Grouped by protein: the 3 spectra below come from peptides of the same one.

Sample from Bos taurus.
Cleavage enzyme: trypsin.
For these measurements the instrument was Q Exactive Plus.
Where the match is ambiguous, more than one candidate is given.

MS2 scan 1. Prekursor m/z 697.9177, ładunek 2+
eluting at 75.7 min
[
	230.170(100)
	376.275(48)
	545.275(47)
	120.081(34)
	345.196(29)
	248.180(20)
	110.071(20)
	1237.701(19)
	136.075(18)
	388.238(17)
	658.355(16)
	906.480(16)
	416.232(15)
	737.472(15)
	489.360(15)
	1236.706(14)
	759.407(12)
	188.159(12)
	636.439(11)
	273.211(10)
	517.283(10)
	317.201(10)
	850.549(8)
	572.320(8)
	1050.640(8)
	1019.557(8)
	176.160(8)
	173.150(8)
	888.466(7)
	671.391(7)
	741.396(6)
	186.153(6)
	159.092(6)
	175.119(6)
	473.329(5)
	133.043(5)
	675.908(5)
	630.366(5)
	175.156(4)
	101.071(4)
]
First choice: (tmt)-DAEITFIK(tmt)
Certainty: near certain, 99%
What each peak is:
[
	230.170(100) (intact tag)
	376.275(48) (y1)
	545.275(47) (b3)
	120.081(34) (immonium F)
	345.196(29) (b1)
	248.180(20) (none)
	110.071(20) (none)
	1237.701(19) (none)
	136.075(18) (none)
	388.238(17) (a2)
	658.355(16) (b4)
	906.480(16) (b6)
	416.232(15) (b2)
	737.472(15) (y4)
	489.360(15) (y2)
	1236.706(14) (none)
	759.407(12) (b5)
	188.159(12) (none)
	636.439(11) (none)
	273.211(10) (none)
	517.283(10) (a3)
	317.201(10) (a1)
	850.549(8) (y5)
	572.320(8) (none)
	1050.640(8) (y7)
	1019.557(8) (b7)
	176.160(8) (none)
	173.150(8) (none)
	888.466(7) (b6-H2O)
	671.391(7) (none)
	741.396(6) (b5-H2O)
	186.153(6) (none)
	159.092(6) (none)
	175.119(6) (none)
	473.329(5) (none)
	133.043(5) (none)
	675.908(5) (none)
	630.366(5) (a4)
	175.156(4) (none)
	101.071(4) (none)
]

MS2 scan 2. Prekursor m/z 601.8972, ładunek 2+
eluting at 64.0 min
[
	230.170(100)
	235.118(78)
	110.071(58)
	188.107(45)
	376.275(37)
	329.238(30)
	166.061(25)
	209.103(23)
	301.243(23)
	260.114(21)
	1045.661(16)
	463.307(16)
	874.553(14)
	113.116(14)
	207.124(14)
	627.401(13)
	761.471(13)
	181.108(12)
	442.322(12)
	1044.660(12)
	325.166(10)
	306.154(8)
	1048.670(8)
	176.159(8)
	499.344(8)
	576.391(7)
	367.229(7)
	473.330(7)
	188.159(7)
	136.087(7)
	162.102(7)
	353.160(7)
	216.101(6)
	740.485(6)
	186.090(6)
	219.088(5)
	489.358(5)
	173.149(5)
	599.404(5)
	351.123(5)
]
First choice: (tmt)-VLGQISK(tmt)
Certainty: near certain, 99%
What each peak is:
[
	230.170(100) (intact tag)
	235.118(78) (none)
	110.071(58) (none)
	188.107(45) (none)
	376.275(37) (y1)
	329.238(30) (b1)
	166.061(25) (none)
	209.103(23) (none)
	301.243(23) (a1)
	260.114(21) (none)
	1045.661(16) (none)
	463.307(16) (y2)
	874.553(14) (y6)
	113.116(14) (none)
	207.124(14) (none)
	627.401(13) (b4)
	761.471(13) (y5)
	181.108(12) (none)
	442.322(12) (b2)
	1044.660(12) (none)
	325.166(10) (none)
	306.154(8) (none)
	1048.670(8) (none)
	176.159(8) (none)
	499.344(8) (b3)
	576.391(7) (y3)
	367.229(7) (none)
	473.330(7) (none)
	188.159(7) (none)
	136.087(7) (none)
	162.102(7) (none)
	353.160(7) (none)
	216.101(6) (none)
	740.485(6) (b5)
	186.090(6) (none)
	219.088(5) (none)
	489.358(5) (none)
	173.149(5) (none)
	599.404(5) (a4)
	351.123(5) (none)
]

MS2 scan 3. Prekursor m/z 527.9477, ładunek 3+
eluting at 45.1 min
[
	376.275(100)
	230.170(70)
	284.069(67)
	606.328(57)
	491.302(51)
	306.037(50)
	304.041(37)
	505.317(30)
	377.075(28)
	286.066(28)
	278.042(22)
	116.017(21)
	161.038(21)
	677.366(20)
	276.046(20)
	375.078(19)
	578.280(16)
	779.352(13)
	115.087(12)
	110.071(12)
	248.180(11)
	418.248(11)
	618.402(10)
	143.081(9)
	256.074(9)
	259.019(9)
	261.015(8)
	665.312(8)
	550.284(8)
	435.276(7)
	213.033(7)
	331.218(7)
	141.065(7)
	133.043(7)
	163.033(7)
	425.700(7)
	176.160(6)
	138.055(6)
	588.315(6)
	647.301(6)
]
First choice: (tmt)-TSC(cam)SNANLEK(tmt)
Certainty: near certain, 99%
What each peak is:
[
	376.275(100) (y1)
	230.170(70) (intact tag)
	284.069(67) (none)
	606.328(57) (none)
	491.302(51) (none)
	306.037(50) (none)
	304.041(37) (none)
	505.317(30) (y2)
	377.075(28) (none)
	286.066(28) (none)
	278.042(22) (none)
	116.017(21) (none)
	161.038(21) (none)
	677.366(20) (none)
	276.046(20) (none)
	375.078(19) (none)
	578.280(16) (b3)
	779.352(13) (b5)
	115.087(12) (none)
	110.071(12) (none)
	248.180(11) (none)
	418.248(11) (b2)
	618.402(10) (y3)
	143.081(9) (none)
	256.074(9) (none)
	259.019(9) (none)
	261.015(8) (none)
	665.312(8) (b4)
	550.284(8) (a3)
	435.276(7) (none)
	213.033(7) (none)
	331.218(7) (b1)
	141.065(7) (none)
	133.043(7) (immonium C(cam))
	163.033(7) (none)
	425.700(7) (none)
	176.160(6) (none)
	138.055(6) (none)
	588.315(6) (none)
	647.301(6) (b4-H2O)
]

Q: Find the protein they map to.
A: Complement component 5 (C5, A0A0F6QMJ3).